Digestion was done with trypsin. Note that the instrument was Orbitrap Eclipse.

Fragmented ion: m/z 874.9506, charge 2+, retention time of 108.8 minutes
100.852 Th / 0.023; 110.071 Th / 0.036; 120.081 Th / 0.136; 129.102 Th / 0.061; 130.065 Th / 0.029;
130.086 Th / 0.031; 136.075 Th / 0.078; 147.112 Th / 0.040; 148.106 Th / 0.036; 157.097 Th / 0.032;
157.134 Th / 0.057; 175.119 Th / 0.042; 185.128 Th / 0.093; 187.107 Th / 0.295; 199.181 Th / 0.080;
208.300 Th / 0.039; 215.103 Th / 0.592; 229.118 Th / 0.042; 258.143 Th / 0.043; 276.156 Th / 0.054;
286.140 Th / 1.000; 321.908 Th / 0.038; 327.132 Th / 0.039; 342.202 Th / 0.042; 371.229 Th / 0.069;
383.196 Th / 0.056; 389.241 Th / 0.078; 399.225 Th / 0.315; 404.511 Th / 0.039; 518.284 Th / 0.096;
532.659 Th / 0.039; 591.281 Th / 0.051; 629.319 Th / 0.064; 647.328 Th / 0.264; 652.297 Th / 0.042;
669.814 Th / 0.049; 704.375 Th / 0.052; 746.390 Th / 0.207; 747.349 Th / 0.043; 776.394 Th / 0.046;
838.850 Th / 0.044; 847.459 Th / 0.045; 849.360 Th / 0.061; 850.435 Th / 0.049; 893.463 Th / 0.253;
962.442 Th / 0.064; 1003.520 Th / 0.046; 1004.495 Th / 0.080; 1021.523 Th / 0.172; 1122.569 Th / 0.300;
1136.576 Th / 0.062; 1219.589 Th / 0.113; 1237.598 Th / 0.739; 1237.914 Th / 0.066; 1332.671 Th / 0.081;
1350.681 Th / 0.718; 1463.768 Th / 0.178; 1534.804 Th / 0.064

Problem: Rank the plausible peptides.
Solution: DVALLDTQFVEELEK
Certainty: high
Close rivals: none

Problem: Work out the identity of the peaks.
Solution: 286.14 is b3, 1237.60 is y10, 1350.68 is y11, 215.10 is b2, 399.23 is b4, 1122.57 is y9, 187.11 is a2, 647.33 is y5, 893.46 is y7, 746.39 is y6, 1463.77 is y12, 1021.52 is y8, 120.08 is imm. F, 1219.59 is y10-H2O, 518.28 is y4, 185.13 is internal AL, 1332.67 is y11-H2O, 1004.50 is y8-NH3, 389.24 is y3, 371.23 is y3-H2O, 629.32 is y5-H2O, 1534.80 is y13, 129.10 is y1-H2O, 157.13 is internal AL-CO, 276.16 is y2, 1003.52 is b9, 258.14 is a3, 342.20 is internal LLD, 229.12 is internal LD, 147.11 is y1, 130.09 is y1-NH3

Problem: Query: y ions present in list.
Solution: y1, y2, y3, y4, y5, y6, y7, y8, y9, y10, y11, y12 and y13.

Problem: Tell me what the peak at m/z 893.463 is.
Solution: m/z 893.463 represents y7, namely the last 7 residues (FVEELEK), charge 1+.

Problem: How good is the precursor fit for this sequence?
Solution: The calculated value is m/z 874.9513, and the resulting error is -0.8 ppm.

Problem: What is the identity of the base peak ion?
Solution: Ion b3 is the peak at m/z 286.140: the first 3 residues (DVA), charge 1+.